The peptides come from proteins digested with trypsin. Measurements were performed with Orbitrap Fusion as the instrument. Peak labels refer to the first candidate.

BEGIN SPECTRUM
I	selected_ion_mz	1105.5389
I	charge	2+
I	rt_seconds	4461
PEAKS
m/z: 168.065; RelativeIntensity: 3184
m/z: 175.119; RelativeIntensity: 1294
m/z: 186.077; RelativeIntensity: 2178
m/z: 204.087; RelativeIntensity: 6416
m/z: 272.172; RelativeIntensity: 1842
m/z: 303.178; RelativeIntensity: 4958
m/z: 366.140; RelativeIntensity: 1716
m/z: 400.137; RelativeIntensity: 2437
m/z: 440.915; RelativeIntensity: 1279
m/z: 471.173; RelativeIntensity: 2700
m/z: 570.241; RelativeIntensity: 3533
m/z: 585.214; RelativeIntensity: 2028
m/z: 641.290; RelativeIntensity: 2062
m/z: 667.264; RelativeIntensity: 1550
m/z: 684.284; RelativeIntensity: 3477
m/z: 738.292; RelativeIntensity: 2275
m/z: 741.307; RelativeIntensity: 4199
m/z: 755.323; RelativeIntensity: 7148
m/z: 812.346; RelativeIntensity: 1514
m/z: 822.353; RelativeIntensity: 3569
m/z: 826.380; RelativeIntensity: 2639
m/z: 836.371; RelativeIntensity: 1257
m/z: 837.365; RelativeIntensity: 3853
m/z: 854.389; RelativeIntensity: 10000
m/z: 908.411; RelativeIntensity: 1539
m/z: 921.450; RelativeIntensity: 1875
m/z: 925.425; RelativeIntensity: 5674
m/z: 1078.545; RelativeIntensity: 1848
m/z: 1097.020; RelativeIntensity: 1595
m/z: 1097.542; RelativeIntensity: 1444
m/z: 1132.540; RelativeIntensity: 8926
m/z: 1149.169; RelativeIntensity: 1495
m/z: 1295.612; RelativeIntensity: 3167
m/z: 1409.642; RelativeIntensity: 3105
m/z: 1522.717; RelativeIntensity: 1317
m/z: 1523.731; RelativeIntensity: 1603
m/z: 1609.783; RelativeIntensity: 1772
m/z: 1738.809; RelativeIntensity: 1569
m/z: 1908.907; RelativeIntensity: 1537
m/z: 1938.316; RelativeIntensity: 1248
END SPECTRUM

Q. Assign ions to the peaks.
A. 175.119 [y1]; 303.178 [y2]; 921.450 [y7]; 1132.540 [y9]; 1295.612 [y10]; 1409.642 [y11]; 1522.717 [y12]; 1609.783 [y13]; 1738.809 [y14]; 1078.545 [b10]; 1097.020 [precursor-NH3++]; 1523.731 [y12 M+1]

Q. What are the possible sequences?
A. TSGILESINYPNPYDKDQR
Conf.: confident, 99%

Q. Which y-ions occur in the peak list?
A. y1, y2, y7, y9, y10, y11, y12, y13 and y14.